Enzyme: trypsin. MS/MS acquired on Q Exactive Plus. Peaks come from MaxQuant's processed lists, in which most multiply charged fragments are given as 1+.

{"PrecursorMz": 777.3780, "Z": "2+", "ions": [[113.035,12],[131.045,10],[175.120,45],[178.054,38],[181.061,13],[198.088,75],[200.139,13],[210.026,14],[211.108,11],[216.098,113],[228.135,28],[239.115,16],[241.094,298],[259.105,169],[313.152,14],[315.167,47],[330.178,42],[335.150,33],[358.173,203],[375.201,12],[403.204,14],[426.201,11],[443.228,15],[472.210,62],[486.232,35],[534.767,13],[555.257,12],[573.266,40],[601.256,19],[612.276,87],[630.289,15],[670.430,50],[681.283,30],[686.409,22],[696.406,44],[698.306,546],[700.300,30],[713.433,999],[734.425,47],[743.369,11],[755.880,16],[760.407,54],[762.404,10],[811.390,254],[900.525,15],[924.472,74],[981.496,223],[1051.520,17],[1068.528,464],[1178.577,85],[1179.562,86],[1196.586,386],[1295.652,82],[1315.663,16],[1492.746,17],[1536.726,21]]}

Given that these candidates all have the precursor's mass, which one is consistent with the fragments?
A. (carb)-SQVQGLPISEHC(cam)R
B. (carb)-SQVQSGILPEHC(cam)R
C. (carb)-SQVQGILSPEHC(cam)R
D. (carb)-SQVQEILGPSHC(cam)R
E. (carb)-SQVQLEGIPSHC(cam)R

(carb)-SQVQSGILPEHC(cam)R, choice B.

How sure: strong, 90%
Assignments: 175.120 is y1 | 335.150 is y2 | 472.210 is y3 | 601.256 is y4 | 698.306 is y5 | 811.390 is y6 | 924.472 is y7 | 981.496 is y8 | 1068.528 is y9 | 534.767 is y9++ | 1196.586 is y10 | 1295.652 is y11 | 131.045 is b1 | 259.105 is b2 | 358.173 is b3 | 486.232 is b4 | 573.266 is b5 | 630.289 is b6 | 743.369 is b7 | 681.283 is y5-NH3 | 1178.577 is y10-H2O | 1179.562 is y10-NH3 | 241.094 is b2-H2O | 555.257 is b5-H2O | 612.276 is b6-H2O | 330.178 is a3 | 198.088 is internal-QS-H2O | 200.139 is internal-QV-CO | 216.098 is internal-QS | 228.135 is internal-QV | 315.167 is internal-VQS | 443.228 is internal-QVQS